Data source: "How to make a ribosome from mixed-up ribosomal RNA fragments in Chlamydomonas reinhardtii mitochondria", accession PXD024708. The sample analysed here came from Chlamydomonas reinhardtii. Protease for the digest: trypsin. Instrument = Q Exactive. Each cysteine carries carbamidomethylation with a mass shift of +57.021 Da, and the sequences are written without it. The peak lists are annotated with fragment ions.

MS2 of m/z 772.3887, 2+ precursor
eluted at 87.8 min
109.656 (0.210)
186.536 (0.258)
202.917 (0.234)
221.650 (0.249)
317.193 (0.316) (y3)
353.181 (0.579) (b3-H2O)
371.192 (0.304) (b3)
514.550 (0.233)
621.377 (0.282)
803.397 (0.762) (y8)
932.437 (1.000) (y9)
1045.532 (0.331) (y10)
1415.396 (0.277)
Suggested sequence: ELQQLEGSLNDAAR
Certainty: 0.90
PTMs: none | Formula: C63H106N20O25 | Theoretical neutral mass: 1542.7638 Da | Precursor mass error: -0.6 ppm | Explained intensity: 65% | Protein: Large ribosomal subunit protein bL25 beta domain-containing protein (CHLRE_02g081450v5, A0A2K3E0K7) | Residues: 70-83 | Species: Chlamydomonas reinhardtii | Neutral mass: 1542.763 Da